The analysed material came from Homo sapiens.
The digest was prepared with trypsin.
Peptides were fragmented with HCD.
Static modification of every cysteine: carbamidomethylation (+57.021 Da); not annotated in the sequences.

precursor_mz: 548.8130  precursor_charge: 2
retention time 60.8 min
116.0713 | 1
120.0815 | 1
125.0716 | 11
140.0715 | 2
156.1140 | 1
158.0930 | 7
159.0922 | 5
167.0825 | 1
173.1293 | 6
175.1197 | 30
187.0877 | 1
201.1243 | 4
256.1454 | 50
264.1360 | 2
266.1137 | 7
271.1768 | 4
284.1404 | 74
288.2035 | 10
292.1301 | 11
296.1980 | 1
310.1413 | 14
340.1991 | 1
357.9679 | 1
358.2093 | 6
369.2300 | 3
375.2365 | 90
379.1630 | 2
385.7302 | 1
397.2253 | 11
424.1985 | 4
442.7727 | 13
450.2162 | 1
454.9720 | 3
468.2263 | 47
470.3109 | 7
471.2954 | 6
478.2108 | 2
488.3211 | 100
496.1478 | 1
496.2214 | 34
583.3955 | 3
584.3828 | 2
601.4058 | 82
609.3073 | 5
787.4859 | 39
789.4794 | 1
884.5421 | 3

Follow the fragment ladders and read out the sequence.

Given a precursor m/z of 548.8130 and a charge of 2+, the neutral mass equals 1095.611 Da.

From a start of water plus a proton (19.018), the y ions read from the C-terminal end:
y1 175.1197: +156.1019 = R
y2 288.2035: +113.0838 = L/I
y3 375.2365: +87.0330 = S
y4 488.3211: +113.0846 = L/I
y5 601.4058: +113.0847 = L/I
y6 787.4859: +186.0801 = W
y7 884.5421: +97.0562 = P
From the last y ion to the intact peptide (MH+): 212.08 = a gap that fits D + P (order open)

b-ion series, N-terminus onward, starting at 1.007 (a proton):
b? 310.1413: +309.1340 = a stretch of undetermined residues
b? 496.2214: +186.0801 = W
b? 609.3073: +113.0859 = L/I

These singly charged ions give only part of the sequence: [212.08]PWLLSLR. Read L as L or I.

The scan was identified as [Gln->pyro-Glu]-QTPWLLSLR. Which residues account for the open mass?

Gap 212.08 -> [Gln->pyro-Glu]-QT (212.080)
Whole peptide: calculated 1095.608 Da, measured 1095.611.

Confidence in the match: 99%
Assignments: 488.3211 is y4 | 375.2365 is y3 | 601.4058 is y5 | 284.1404 is int. PW | 256.1454 is int. PW-CO | 468.2263 is a4 | 787.4859 is y6 | 496.2214 is b4 | 175.1197 is y1 | 310.1413 is b3 | 442.7727 is y7++ | 397.2253 is int. PWL | 292.1301 is b3-H2O | 288.2035 is y2 | 470.3109 is y4-H2O | 158.0930 is y1-NH3 | 471.2954 is y4-NH3 | 173.1293 is int. LS-CO | 358.2093 is y3-NH3 | 159.0922 is imm. W | 609.3073 is b5 | 271.1768 is y2-NH3 | 201.1243 is int. LS | 884.5421 is y7 | 583.3955 is y5-H2O | 584.3828 is y5-NH3 | 478.2108 is b4-H2O | 385.7302 is y6-NH3++